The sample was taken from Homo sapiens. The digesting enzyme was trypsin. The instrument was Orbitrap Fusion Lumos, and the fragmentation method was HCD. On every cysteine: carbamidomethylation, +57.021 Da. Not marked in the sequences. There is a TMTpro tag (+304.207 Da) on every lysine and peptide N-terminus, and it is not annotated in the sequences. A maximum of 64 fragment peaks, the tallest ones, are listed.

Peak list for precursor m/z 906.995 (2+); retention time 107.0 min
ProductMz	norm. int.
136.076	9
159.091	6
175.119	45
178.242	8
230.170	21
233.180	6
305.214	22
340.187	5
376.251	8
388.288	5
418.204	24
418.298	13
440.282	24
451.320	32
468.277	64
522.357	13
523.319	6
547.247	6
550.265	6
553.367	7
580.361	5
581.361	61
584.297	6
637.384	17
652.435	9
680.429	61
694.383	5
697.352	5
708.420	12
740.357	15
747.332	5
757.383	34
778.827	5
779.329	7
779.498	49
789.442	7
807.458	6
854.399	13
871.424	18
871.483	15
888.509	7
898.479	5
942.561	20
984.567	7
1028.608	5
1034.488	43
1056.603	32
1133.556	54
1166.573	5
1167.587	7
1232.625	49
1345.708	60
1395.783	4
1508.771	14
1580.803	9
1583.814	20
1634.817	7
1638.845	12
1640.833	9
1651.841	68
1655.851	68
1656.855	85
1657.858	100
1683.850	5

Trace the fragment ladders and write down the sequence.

The precursor, m/z 906.995 with charge state 2+, has neutral mass 1811.975 Da.

From a start of water plus a proton (19.018), the y ions read from the C-terminal end:
y1 175.119: +156.101 = R
y3 418.204: +243.085 = perhaps D + Q, or E + N, or G + W (order unknown)
y4 547.247: +129.043 = E
y6 757.383: +210.136 = perhaps L/I + P (order unknown)
y7 871.424: +114.041 = N
y8 1034.488: +163.064 = Y
y9 1133.556: +99.068 = V
y10 1232.625: +99.069 = V
y11 1345.708: +113.083 = L/I
Difference between MH+ and the last y ion: 467.27 = Y with the terminal +304.21

The b series goes from the N-terminus, and its starting value is a proton (1.007):
b1 468.277: +467.270 = Y with the terminal +304.21
b2 581.361: +113.084 = L/I
b3 680.429: +99.068 = V
b4 779.498: +99.069 = V
b5 942.561: +163.063 = Y
b6 1056.603: +114.042 = N
b? 1395.783: +339.180 = an open gap
Taking water and the last b ion from MH+ leaves 399.19 = an open gap

Putting the steps together: YLVVYN[210.136 Da]E[243.085 Da]R. This is not a full sequence. L is written for L/I.

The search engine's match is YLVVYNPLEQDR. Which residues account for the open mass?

210.136: PL, 210.137 by calculation
243.085: QD, 243.086 by calculation
Its calculated mass is 1811.974 Da, and the precursor gives 1811.975.

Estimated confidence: almost certain
Labelled peaks: 175.12 [y1], 418.20 [y3], 547.25 [y4], 757.38 [y6], 871.42 [y7], 1034.49 [y8], 1133.56 [y9], 1232.63 [y10], 1345.71 [y11], 468.28 [b1], 581.36 [b2], 680.43 [b3], 779.50 [b4], 942.56 [b5], 1056.60 [b6], 1395.78 [b9], 740.36 [y6-NH3], 854.40 [y7-NH3], 440.28 [a1], 553.37 [a2], 652.44 [a3], 1028.61 [a6], 898.48 [prec-NH3++], 340.19 [internal-PLE], 136.08 [imm(Y)], 305.21 [cleaved tag]